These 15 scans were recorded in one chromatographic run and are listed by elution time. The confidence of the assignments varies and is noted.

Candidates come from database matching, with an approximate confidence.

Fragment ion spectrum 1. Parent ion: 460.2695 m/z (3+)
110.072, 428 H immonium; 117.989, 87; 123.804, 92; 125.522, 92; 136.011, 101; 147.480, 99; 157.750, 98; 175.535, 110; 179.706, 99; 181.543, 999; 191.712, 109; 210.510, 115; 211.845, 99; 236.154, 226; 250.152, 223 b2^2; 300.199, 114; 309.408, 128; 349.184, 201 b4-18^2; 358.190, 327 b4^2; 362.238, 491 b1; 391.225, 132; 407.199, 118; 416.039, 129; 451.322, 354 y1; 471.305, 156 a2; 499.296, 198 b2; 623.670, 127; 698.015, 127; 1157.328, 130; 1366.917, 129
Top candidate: [+304.2071]-GHTDNVK[+304.2071]
Certainty: 0.55

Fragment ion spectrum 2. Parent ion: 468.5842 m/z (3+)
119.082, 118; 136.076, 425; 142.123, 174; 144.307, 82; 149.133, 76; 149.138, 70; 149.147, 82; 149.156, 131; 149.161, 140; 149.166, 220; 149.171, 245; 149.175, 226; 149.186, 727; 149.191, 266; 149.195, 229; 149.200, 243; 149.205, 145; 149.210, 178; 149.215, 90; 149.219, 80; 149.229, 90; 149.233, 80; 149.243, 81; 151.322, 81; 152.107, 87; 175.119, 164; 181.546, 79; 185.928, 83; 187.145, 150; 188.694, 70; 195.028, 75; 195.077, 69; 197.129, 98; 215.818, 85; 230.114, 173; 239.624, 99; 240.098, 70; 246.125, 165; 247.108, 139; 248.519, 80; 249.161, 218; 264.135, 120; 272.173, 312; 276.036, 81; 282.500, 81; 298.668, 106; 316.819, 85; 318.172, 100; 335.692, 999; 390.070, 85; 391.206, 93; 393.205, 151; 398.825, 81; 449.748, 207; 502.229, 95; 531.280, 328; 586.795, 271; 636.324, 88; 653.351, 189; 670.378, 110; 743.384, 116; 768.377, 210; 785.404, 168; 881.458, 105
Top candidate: no confident match

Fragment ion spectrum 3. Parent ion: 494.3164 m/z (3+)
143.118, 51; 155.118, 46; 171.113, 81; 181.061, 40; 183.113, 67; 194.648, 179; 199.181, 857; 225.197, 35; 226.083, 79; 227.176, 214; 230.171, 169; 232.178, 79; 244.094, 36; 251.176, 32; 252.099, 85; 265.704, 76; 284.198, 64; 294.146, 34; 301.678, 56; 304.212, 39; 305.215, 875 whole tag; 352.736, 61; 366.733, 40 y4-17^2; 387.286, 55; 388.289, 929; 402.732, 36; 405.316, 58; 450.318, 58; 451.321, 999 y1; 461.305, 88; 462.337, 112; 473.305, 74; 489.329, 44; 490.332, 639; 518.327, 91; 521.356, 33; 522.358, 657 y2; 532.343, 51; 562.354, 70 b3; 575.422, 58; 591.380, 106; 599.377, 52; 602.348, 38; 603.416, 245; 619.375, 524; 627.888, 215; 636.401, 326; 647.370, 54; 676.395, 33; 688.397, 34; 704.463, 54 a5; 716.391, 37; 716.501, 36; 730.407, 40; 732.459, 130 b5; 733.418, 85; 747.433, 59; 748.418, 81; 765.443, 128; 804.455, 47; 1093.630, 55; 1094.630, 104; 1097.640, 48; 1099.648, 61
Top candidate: [+304.2071]-GSLVANLAK[+304.2071]
Certainty: 0.40
Also possible: [+304.2071]-GSLVALNAK[+304.2071], 0.05
Two adjacent residues could be the other way round.

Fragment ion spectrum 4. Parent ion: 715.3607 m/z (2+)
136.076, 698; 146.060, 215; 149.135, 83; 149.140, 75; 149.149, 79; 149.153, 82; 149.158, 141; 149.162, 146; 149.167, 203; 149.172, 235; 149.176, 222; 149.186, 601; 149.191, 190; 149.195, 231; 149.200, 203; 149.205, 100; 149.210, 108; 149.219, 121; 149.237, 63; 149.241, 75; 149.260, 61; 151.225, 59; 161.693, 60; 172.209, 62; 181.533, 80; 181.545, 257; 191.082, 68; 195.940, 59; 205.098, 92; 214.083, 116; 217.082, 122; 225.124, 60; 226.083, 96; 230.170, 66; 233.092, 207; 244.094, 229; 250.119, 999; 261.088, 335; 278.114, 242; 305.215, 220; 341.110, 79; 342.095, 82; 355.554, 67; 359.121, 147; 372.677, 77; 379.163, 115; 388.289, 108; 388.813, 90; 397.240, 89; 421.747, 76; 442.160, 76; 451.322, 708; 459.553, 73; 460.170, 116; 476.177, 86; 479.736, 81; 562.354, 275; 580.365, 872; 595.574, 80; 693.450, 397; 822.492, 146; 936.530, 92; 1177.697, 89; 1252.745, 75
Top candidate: not identified

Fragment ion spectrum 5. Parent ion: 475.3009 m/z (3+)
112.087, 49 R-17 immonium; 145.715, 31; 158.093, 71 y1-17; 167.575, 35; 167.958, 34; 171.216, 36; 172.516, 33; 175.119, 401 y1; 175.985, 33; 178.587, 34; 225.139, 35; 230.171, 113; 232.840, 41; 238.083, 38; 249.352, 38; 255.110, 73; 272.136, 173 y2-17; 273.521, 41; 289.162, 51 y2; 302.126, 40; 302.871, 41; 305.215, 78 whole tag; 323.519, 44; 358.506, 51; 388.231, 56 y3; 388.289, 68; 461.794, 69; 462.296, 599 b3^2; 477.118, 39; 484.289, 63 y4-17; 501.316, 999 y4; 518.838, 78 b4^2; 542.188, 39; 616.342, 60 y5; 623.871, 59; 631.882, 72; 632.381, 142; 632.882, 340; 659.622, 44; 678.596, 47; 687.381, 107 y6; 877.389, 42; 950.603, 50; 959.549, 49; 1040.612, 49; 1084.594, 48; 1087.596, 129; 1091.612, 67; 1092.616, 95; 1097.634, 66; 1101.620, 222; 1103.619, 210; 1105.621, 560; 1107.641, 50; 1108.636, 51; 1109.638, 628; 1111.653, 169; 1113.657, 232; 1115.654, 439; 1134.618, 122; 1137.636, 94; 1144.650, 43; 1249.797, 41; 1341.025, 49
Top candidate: [+304.2071]-K[+304.2071]ADLVNR
Certainty: 0.98

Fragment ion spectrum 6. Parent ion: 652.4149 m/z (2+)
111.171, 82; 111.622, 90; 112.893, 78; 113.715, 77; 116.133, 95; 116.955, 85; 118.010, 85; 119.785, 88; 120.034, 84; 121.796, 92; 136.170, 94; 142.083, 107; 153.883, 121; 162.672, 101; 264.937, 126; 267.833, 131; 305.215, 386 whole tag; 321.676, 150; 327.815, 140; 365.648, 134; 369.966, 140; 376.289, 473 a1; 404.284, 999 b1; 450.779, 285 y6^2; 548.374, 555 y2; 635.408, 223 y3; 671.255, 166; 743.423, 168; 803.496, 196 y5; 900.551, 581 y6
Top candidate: [+304.2071]-VPPASPK[+304.2071]
Certainty: 0.45

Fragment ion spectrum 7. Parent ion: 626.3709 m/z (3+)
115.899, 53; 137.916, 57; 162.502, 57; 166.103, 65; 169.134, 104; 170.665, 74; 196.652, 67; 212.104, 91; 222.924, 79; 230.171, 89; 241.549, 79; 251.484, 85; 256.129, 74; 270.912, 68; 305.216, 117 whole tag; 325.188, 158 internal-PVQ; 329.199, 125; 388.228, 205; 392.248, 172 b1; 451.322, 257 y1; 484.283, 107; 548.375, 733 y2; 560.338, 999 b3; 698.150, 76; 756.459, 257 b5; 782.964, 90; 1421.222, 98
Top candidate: [+304.2071]-SPAPVQTATTAPK[+304.2071]
Certainty: 0.90

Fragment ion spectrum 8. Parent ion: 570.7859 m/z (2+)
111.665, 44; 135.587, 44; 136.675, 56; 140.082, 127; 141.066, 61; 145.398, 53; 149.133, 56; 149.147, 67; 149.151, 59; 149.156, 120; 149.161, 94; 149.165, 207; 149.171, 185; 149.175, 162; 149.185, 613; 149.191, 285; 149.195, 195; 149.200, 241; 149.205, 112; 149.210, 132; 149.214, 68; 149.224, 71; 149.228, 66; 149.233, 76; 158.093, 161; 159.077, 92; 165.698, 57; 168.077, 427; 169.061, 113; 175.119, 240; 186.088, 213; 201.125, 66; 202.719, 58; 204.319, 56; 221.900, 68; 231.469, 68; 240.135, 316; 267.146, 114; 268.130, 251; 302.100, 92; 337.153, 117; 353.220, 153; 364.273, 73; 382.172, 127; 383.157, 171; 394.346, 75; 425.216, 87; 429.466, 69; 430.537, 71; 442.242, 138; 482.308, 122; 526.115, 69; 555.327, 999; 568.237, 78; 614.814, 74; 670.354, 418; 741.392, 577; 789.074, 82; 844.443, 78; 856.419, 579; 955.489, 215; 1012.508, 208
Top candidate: no reliable match

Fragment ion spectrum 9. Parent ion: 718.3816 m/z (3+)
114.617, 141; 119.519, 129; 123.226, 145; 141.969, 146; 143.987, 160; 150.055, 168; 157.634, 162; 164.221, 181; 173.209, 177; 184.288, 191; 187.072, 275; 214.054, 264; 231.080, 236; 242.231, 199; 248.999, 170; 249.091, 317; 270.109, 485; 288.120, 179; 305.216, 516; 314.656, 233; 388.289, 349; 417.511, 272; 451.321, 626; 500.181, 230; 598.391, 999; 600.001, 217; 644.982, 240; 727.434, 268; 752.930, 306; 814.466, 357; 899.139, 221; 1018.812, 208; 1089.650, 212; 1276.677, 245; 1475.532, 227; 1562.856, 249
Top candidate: not identified

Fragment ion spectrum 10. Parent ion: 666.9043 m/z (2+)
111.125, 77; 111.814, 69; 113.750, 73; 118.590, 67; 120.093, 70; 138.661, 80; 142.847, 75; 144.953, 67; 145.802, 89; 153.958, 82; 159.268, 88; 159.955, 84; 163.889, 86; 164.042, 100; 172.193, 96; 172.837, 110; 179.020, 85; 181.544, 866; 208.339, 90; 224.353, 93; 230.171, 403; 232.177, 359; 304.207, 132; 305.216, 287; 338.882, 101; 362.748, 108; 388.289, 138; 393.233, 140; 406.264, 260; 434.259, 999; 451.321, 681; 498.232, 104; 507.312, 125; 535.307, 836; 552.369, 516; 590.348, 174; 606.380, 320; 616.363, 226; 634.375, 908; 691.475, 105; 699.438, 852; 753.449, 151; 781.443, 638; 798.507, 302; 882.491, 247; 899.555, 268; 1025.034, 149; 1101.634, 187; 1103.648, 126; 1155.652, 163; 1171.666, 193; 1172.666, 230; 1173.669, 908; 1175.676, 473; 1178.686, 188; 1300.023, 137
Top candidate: no reliable match

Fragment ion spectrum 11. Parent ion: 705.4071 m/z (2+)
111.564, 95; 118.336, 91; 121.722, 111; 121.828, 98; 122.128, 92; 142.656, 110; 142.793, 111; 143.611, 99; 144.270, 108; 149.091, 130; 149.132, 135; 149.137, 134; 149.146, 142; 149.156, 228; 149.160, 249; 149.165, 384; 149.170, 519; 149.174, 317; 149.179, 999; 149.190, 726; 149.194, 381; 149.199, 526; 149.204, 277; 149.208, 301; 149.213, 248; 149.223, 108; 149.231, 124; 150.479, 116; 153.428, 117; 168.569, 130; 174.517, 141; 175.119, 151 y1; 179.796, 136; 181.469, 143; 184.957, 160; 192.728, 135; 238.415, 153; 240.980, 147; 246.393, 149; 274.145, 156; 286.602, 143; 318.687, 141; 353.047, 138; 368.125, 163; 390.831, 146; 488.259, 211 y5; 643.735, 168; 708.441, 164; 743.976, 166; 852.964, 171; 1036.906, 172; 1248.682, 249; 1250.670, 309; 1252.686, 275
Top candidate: [+304.2071]-LYLVEGAQGR
Certainty: 0.40

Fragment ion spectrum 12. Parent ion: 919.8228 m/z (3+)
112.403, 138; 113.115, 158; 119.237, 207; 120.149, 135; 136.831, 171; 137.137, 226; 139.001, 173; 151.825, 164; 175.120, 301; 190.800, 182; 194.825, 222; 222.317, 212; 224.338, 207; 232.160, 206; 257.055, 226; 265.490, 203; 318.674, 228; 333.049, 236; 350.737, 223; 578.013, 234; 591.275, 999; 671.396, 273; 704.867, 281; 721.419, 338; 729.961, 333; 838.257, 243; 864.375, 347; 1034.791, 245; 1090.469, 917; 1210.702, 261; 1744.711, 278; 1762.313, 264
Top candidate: unknown

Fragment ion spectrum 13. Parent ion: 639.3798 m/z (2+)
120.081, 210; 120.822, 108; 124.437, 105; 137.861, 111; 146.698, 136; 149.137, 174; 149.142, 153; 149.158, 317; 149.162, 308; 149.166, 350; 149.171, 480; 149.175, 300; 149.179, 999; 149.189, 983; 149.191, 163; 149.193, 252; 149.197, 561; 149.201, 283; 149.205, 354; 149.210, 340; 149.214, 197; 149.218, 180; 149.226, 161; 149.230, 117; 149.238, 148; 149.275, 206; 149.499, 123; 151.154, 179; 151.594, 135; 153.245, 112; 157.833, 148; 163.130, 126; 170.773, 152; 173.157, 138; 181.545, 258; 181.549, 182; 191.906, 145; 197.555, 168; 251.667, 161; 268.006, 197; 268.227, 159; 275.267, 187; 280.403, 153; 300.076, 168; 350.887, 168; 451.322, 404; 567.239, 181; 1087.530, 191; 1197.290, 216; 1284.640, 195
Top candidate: no confident match

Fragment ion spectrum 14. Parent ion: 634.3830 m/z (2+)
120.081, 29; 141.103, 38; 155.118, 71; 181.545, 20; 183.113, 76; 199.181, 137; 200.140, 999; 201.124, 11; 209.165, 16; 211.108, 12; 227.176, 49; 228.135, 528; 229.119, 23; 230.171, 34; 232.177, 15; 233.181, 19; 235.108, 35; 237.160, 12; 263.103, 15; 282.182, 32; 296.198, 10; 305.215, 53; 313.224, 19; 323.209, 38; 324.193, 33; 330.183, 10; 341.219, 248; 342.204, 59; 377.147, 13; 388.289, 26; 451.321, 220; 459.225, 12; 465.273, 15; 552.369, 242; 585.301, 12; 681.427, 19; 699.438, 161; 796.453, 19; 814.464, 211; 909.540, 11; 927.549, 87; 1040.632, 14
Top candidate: unassigned

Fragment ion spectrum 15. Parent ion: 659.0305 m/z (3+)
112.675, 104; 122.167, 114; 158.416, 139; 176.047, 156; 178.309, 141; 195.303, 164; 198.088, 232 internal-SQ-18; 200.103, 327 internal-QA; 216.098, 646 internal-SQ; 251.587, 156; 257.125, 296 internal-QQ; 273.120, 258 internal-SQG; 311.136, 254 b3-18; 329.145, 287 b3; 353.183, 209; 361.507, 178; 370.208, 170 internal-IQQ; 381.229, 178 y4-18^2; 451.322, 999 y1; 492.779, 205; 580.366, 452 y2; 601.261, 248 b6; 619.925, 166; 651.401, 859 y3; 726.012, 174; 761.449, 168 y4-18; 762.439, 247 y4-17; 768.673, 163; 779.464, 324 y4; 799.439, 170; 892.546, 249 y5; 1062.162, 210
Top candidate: [+42.0106]-ASQSQGIQQLLQAEK[+304.2071]
Certainty: 0.98

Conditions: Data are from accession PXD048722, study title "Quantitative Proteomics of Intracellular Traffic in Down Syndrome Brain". Derived from Mus musculus. Recorded for this sample: strain: Ts65Dn x B6C3F1 offspring; material: cerebral cortex synaptic fraction; extract: Triton-insoluble synaptic fraction. Protease used: trypsin. Measurements were performed with Orbitrap Fusion as the instrument.